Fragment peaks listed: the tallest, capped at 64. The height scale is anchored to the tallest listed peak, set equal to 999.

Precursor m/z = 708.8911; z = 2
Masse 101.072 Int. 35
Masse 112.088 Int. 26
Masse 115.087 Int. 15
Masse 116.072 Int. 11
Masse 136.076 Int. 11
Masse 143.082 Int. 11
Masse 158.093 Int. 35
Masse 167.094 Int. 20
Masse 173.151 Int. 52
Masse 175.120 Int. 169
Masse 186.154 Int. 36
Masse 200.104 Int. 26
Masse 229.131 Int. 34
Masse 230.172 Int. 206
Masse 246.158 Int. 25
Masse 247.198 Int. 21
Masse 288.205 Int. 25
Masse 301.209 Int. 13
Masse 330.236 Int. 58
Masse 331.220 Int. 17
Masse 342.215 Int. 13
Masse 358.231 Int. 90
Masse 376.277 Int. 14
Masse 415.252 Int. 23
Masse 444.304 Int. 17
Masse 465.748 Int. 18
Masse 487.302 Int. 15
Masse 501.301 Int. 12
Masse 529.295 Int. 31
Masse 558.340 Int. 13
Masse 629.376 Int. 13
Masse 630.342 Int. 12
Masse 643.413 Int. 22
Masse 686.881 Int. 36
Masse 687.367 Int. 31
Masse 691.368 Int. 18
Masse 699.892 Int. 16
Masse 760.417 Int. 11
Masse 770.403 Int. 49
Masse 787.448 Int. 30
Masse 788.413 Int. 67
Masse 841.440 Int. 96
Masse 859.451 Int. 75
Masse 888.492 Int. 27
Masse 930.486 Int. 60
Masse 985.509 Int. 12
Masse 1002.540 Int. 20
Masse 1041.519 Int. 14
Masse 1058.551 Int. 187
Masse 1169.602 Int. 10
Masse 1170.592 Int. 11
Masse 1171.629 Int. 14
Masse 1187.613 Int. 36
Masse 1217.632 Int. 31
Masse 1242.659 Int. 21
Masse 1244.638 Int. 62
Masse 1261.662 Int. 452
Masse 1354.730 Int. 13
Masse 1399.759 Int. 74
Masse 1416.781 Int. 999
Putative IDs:
- (+229.16)-QGNTGTAAQIAR, almost certain
Modified residues: a TMT 6/10/11-plex tag on the N-terminus
Molecular formula: C55[13C]4H102N19[15N]O20
Theoretical neutral mass: 1415.7684 Da
Precursor mass error: -0.5 ppm
Share of listed intensity explained: 70%
Cleavages seen: 11 of 11
Protein match: ABC transporter substrate-binding protein (H16_A1399, Q0KBT6)
Termini: one end was not made by the enzyme
Assigned peaks:
Masse 101.072 Int. 35 Q immonium
Masse 112.088 Int. 26 R-NH3 immonium
Masse 115.087 Int. 15 unknown
Masse 116.072 Int. 11 unknown
Masse 136.076 Int. 11 unknown
Masse 143.082 Int. 11 unknown
Masse 158.093 Int. 35 y1-NH3
Masse 167.094 Int. 20 unknown
Masse 173.151 Int. 52 unknown
Masse 175.120 Int. 169 y1
Masse 186.154 Int. 36 unknown
Masse 200.104 Int. 26 unknown
Masse 229.131 Int. 34 y2-NH3
Masse 230.172 Int. 206 intact tag
Masse 246.158 Int. 25 y2
Masse 247.198 Int. 21 unknown
Masse 288.205 Int. 25 unknown
Masse 301.209 Int. 13 unknown
Masse 330.236 Int. 58 a1
Masse 331.220 Int. 17 unknown
Masse 342.215 Int. 13 y3-NH3
Masse 358.231 Int. 90 b1
Masse 376.277 Int. 14 unknown
Masse 415.252 Int. 23 b2
Masse 444.304 Int. 17 unknown
Masse 465.748 Int. 18 unknown
Masse 487.302 Int. 15 y4
Masse 501.301 Int. 12 a3
Masse 529.295 Int. 31 b3
Masse 558.340 Int. 13 y5
Masse 629.376 Int. 13 y6
Masse 630.342 Int. 12 b4
Masse 643.413 Int. 22 unknown
Masse 686.881 Int. 36 unknown
Masse 687.367 Int. 31 b5
Masse 691.368 Int. 18 unknown
Masse 699.892 Int. 16 prec-H2O++
Masse 760.417 Int. 11 a6
Masse 770.403 Int. 49 b6-H2O
Masse 787.448 Int. 30 y8
Masse 788.413 Int. 67 b6
Masse 841.440 Int. 96 b7-H2O
Masse 859.451 Int. 75 b7
Masse 888.492 Int. 27 y9
Masse 930.486 Int. 60 b8
Masse 985.509 Int. 12 y10-NH3
Masse 1002.540 Int. 20 y10
Masse 1041.519 Int. 14 b9-NH3
Masse 1058.551 Int. 187 b9
Masse 1169.602 Int. 10 unknown
Masse 1170.592 Int. 11 unknown
Masse 1171.629 Int. 14 b10
Masse 1187.613 Int. 36 unknown
Masse 1217.632 Int. 31 unknown
Masse 1242.659 Int. 21 b11
Masse 1244.638 Int. 62 unknown
Masse 1261.662 Int. 452 unknown
Masse 1354.730 Int. 13 unknown
Masse 1399.759 Int. 74 unknown
Masse 1416.781 Int. 999 prec

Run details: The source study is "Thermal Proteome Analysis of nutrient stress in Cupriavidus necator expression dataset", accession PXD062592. Material from Cupriavidus necator H16 was analysed. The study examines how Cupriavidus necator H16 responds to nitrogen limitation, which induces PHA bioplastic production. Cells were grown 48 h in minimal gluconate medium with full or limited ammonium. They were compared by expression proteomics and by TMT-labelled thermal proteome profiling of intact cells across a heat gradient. The sample: strain: H16; material: cells. Protease for the digest: trypsin. The data come from Q Exactive. Where isotope peaks gave a fragment's charge, it was converted to its singly charged m/z.